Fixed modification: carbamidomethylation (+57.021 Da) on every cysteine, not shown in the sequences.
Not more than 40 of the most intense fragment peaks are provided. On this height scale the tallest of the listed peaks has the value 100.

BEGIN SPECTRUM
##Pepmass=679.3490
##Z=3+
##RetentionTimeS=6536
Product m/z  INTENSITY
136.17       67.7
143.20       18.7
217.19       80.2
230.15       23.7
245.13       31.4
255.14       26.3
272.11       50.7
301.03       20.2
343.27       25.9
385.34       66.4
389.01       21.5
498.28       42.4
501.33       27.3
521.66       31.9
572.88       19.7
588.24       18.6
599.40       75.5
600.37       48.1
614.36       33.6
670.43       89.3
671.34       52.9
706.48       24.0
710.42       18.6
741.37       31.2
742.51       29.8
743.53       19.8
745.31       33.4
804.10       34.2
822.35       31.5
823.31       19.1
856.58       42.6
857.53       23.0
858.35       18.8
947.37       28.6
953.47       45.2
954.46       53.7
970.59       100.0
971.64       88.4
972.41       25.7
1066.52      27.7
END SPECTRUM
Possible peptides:
1. MIGAAGSAYMINDAATILPR: very strong
Elemental formula: C88H146N24O27S2
Precursor error: +1.0 ppm
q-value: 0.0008
Assignments: 136.17: Imm-Y | 217.19: a2 | 245.13: b2 | 255.14: y2-NH3 | 272.11: y2 | 385.34: y3 | 498.28: y4 | 501.33: b6 | 588.24: b7 | 599.40: y5 | 670.43: y6 | 710.42: b15-H2O++ | 741.37: y7 | 822.35: b9 | 823.31: b9 M+1 | 856.58: y8 | 857.53: y8 M+1 | 953.47: b10 or y19++ | 970.59: y9 | 1066.52: b11

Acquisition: Sample source (organism): Danio rerio. Conditions of this sample: material: extracellular vesicles. Digestion of the proteins employed trypsin. Which instrument and fragmentation? LTQ Orbitrap and HCD. Fragment m/z values are accurate only to about 0.5.